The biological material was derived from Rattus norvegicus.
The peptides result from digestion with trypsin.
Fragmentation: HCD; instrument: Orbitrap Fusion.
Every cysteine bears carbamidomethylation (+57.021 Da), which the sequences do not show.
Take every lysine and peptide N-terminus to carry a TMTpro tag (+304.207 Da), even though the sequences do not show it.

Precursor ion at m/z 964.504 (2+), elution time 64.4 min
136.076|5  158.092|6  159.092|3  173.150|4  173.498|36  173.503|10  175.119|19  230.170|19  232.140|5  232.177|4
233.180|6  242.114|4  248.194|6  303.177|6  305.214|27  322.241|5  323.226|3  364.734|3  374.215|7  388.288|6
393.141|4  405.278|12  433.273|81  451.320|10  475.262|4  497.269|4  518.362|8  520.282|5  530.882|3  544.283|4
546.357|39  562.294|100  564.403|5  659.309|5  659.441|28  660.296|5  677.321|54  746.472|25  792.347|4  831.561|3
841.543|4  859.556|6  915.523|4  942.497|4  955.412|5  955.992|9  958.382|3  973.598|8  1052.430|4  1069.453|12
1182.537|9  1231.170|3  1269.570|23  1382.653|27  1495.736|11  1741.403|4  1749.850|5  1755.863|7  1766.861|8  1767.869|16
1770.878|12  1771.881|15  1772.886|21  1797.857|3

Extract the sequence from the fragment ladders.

Charge 2+ and m/z 964.504 put the neutral mass of the precursor at 1926.993 Da.

In the y series, reading runs from the C-terminus and begins at water plus a proton (19.018):
y1 175.119: +156.101 = R
y2 232.140: +57.021 = G
y3 303.177: +71.037 = A
y4 374.215: +71.038 = A
y5 475.262: +101.047 = T
y6 562.294: +87.032 = S
y7 677.321: +115.027 = D
y8 792.347: +115.026 = D
y9 955.412: +163.065 = Y
y10 1069.453: +114.041 = N
y11 1182.537: +113.084 = L/I
y12 1269.570: +87.033 = S
y13 1382.653: +113.083 = L/I
y14 1495.736: +113.083 = L/I
Taking the last y ion from MH+ leaves 432.26 = Q with the terminal +304.21

b ladder as read from the N-terminus, with a proton (1.007) as the base:
b1 433.273: +432.266 = Q with the terminal +304.21
b2 546.357: +113.084 = L/I
b3 659.441: +113.084 = L/I
b4 746.472: +87.031 = S
b5 859.556: +113.084 = L/I
b6 973.598: +114.042 = N

Result: QILSLNYDDSTAAGR, 1926.997 Da (calculated). These steps cannot tell L from I.

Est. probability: 0.99
Assigned peaks:
136.076	imm Y
158.092	y1-NH3+
175.119	y1+
232.140	y2+
303.177	y3+
305.214	cleaved tag
374.215	y4+
393.141	internal NYD
405.278	a1+
433.273	b1+
475.262	y5+
518.362	a2+
544.283	y6-H2O+
546.357	b2+
562.294	y6+
659.309	y7-H2O+
659.441	b3+
660.296	y7-NH3+
677.321	y7+
746.472	b4+
792.347	y8+
831.561	a5+
841.543	b5-H2O+
859.556	b5+
955.412	y9+
955.992	precursor-NH3++
973.598	b6+
1052.430	y10-NH3+
1069.453	y10+
1182.537	y11+
1269.570	y12+
1382.653	y13+
1495.736	y14+